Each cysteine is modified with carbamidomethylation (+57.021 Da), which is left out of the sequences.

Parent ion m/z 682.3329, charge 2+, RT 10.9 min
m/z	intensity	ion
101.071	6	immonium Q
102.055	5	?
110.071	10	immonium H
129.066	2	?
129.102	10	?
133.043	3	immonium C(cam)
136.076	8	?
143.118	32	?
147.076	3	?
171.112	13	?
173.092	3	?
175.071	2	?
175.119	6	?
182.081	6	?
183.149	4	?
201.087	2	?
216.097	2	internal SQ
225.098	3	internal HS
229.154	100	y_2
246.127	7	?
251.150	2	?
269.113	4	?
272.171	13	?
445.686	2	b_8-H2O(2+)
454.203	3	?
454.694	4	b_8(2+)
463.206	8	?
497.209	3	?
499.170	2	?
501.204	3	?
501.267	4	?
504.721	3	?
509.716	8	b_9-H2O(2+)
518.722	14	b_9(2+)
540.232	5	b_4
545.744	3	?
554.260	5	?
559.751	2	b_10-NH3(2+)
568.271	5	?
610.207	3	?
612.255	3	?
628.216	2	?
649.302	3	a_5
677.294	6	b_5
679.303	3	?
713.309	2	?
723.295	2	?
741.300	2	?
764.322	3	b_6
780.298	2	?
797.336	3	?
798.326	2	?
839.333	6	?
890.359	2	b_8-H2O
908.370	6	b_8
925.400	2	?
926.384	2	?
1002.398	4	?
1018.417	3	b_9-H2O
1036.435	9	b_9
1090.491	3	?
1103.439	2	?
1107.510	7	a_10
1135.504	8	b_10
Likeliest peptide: KNCHHSGSQVPL, probability 0.99
Mods: only the fixed ones
Molecular formula: C56H90N20O18S
Explained intensity: 50%
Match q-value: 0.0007
Taxon: Homo sapiens

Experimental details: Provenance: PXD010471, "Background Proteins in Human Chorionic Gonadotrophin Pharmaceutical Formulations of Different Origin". Taxonomy: Homo sapiens. enzyme=trypsin. Acquired on Q Exactive with HCD.